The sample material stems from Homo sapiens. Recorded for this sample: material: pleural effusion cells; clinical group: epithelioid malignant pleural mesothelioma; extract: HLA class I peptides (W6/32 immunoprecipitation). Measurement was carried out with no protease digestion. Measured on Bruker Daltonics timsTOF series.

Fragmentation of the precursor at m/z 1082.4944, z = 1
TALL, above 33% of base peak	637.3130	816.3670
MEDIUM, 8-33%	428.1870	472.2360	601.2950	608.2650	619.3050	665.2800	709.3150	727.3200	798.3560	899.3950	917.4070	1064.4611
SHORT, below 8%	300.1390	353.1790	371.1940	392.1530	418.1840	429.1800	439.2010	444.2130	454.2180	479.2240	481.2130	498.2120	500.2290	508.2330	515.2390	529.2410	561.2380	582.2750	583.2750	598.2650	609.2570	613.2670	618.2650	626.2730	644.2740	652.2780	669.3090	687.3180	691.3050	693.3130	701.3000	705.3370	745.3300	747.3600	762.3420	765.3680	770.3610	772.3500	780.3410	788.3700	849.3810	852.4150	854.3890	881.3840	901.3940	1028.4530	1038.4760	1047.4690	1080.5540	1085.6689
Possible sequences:
- ETSQPTTATF | 0.99
Mods: none; Formula: C46H71N11O19; Calculated mass: 1081.4928 Da; Precursor error: -5.2 ppm; Explained intensity: 56%; Bonds covered: 7 of 9; Source protein: Zinc finger and BTB domain-containing protein 8A (ZBTB8A, Q96BR9); Organism: Homo sapiens; Observed mass: 1081.487 Da
Peak assignments:
ion	m/z
int. PTTA	371.1940
int. PTTAT	472.2360
y6-H2O+	619.3050
b6-H2O+	626.2730
y6+	637.3130
b6+	644.2740
b7-H2O+	727.3200
b7+	745.3300
y7-H2O+	747.3600
y7+	765.3680
a8+	788.3700
b8-H2O+	798.3560
b8+	816.3670
y8+	852.4150
b9-H2O+	899.3950
b9+	917.4070
precursor-H2O+	1064.4611